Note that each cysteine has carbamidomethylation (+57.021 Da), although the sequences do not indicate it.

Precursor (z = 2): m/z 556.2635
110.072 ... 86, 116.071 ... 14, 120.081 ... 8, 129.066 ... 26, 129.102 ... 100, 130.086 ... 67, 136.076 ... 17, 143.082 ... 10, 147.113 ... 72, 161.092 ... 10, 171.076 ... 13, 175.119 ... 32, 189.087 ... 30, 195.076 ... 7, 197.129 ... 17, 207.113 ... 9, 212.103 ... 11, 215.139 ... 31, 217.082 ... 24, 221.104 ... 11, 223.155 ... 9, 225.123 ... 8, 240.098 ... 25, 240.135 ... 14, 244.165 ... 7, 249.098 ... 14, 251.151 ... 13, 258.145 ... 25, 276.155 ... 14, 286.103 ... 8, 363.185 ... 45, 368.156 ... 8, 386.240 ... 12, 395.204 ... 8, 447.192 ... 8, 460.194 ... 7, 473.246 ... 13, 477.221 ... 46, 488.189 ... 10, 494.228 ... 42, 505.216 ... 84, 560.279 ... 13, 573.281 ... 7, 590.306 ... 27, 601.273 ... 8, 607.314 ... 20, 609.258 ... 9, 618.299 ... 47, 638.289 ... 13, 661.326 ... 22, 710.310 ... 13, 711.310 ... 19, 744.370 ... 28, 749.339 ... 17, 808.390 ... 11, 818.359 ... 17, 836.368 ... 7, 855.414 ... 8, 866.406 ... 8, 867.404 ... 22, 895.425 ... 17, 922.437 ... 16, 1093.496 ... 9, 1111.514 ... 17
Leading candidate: (-17.03)-QQQHIMSEK
Match probability: 99%
Modified residues: cyclisation to pyroglutamate on the N-terminus | Elemental formula: C46H74N14O16S | Matched intensity: 65% | Bonds covered: 7 of 8 | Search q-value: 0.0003 | Stretches of unproven order: Q1-Q2
Identified fragments: 110.07 imm. H, 129.10 y1-H2O, 130.09 y1-NH3, 147.11 y1, 189.09 int(SE-CO), 212.10 a2, 217.08 int(SE), 223.16 int(HI-CO), 240.10 b2, 251.15 int(HI), 258.15 y2-H2O, 276.16 y2, 363.19 y3, 368.16 b3, 477.22 a4, 488.19 b4-NH3, 494.23 y4, 505.22 b4, 590.31 a5, 601.27 b5-NH3, 607.31 y5, 618.30 b5, 744.37 y6, 749.34 b6, 818.36 b7-H2O, 836.37 b7, 1111.51 precursor

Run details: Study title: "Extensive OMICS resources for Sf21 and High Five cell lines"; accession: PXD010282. The study covers Spodoptera frugiperda and Trichoplusia ni. Experimental condition: strain: Sf21; material: cells; extract: tryptic peptides, high pH reversed-phase prefractionated; method: MaxQuant Andromeda peak list, HCD FTMS. Digestion enzyme: trypsin. These are deconvoluted peaks, so an ion of higher charge, the precursor included, can appear at its 1+ m/z.